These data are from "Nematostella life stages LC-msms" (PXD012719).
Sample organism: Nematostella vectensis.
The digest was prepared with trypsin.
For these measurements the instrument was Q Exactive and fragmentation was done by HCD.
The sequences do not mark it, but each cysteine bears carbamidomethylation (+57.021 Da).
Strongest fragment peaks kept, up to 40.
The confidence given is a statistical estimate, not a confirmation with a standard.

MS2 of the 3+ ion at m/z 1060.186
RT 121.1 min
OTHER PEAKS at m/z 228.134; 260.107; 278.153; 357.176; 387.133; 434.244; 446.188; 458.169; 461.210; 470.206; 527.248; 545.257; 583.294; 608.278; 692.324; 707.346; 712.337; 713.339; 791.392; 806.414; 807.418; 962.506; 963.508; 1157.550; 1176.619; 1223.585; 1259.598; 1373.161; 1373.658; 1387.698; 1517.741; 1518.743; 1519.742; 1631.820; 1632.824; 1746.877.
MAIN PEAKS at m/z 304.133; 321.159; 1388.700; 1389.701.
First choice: none found
Precursor neutral mass: 3177.536 Da